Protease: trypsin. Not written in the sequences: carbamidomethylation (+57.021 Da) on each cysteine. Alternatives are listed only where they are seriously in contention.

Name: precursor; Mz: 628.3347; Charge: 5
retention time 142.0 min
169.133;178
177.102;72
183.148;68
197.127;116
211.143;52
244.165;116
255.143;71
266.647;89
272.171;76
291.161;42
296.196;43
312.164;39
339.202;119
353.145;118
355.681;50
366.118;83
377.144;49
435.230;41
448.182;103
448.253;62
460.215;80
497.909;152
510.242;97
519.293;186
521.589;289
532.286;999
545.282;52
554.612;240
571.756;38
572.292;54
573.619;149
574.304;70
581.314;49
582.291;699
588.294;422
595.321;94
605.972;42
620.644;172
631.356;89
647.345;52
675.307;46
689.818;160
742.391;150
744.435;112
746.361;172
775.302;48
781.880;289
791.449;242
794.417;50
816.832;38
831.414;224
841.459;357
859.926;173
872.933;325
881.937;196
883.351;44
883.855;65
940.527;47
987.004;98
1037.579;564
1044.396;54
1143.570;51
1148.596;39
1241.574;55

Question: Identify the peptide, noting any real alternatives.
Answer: RSEHISSDTEVHLAVTPLQPVVFFGFPK (prob. 99%)

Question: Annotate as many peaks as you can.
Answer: 244.17 is y2 | 448.25 is y4 | 595.32 is y5 | 742.39 is y6 | 841.46 is y7 | 940.53 is y8 | 1037.58 is y9 | 519.29 is y9++ | 510.24 is b4 | 312.16 is b5++ | 355.68 is b6++ | 571.76 is b10++ | 1241.57 is b11 | 689.82 is b12++ | 460.22 is b12+++ | 746.36 is b13++ | 497.91 is b13+++ | 781.88 is b14++ | 521.59 is b14+++ | 831.41 is b15++ | 554.61 is b15+++ | 881.94 is b16++ | 588.29 is b16+++ | 620.64 is b17+++ | 987.00 is b18++ | 631.36 is y11-NH3++ | 872.93 is b16-H2O++ | 169.13 is internal PV-CO | 183.15 is internal PL-CO | 197.13 is internal PV | 211.14 is internal PL | 296.20 is internal PVV | 339.20 is internal PLQ

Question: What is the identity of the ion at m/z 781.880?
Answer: m/z 781.880: b14++, the first 14 residues (RSEHISSDTEVHLA), charge 2+.

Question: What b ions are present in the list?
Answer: b4, b5, b6, b10, b11, b12, b13, b14, b15, b16, b17 and b18.

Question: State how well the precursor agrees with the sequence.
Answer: The calculated m/z equals 628.3342; accordingly, the error equals +0.8 ppm.

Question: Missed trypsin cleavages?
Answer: 1 (after R1).